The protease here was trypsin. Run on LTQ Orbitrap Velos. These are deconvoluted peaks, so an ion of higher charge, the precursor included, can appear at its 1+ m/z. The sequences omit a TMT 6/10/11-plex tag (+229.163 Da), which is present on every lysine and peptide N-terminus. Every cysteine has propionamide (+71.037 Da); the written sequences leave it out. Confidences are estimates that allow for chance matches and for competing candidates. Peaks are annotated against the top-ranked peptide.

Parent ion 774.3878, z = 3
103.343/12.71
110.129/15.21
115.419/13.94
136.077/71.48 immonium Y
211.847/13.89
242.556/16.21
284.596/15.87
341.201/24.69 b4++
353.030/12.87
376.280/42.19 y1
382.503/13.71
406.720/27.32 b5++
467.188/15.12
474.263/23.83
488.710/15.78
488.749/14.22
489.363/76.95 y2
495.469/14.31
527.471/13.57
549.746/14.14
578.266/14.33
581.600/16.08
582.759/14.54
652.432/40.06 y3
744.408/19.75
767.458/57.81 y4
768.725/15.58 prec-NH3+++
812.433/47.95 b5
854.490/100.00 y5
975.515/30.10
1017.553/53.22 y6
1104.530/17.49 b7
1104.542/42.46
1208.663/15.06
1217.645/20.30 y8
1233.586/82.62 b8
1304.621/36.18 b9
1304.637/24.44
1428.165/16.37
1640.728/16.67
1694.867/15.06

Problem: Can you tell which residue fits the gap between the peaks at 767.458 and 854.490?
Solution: The gap comes to 87.032. The residue that fits is serine (S), residue mass 87.032.

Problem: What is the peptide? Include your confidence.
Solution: HVQSMYEEAYSDYLK, 0.99

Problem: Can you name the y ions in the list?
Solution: y1, y2, y3, y4, y5, y6 and y8.

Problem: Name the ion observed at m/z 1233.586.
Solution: At m/z 1233.586 the ion is b8, which denotes the first 8 residues (HVQSMYEE), charge 1+.